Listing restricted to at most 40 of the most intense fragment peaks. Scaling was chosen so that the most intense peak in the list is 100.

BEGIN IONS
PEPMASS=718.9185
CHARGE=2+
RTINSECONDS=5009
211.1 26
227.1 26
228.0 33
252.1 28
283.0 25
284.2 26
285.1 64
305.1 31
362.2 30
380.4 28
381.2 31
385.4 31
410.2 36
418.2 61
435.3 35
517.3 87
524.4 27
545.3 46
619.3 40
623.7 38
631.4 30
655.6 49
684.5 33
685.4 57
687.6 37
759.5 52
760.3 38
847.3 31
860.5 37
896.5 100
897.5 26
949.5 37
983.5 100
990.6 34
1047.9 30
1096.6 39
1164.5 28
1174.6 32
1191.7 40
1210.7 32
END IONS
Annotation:
631.4	y6
759.5	y8
380.4	y8++
896.5	y9
983.5	y10
1096.6	y11
228.0	b2
990.6	b10
1191.7	b12
211.1	b2-NH3
524.4	b5-NH3
897.5	y9 M+1
Candidate: VQLLSHGAALNSVK (prob. 99%)
PTMs: none
Formula: C63H109N19O19
Mass error: +5.4 ppm
Cleavages seen: 8 of 13
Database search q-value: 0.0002
From protein: Aldose 1-epimerase family protein (CGC20_18360, A0A3S7WXI1)
Location: 37-50
Species: Leishmania donovani

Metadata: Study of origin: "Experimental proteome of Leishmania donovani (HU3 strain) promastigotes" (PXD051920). The specimen is from Leishmania donovani. Deep proteome profiling of Leishmania donovani HU3 promastigotes used for proteogenomic re-annotation of the genome, including new protein-coding genes, N-terminal extensions and post-translational modifications. A single cultured sample was digested by different procedures (S-Trap or in-gel, trypsin or chymotrypsin) and analysed by LC-MS/MS; there are no experimental groups. The sample: strain: HU3; material: promastigote cells; time: mid-logarithmic growth phase; medium: RPMI with 10% fetal bovine serum and hemin. Enzymatic digestion was performed using trypsin. Analysis was carried out on LTQ Orbitrap Velos. Low-resolution MS/MS; allow 0.5 m/z on fragment masses.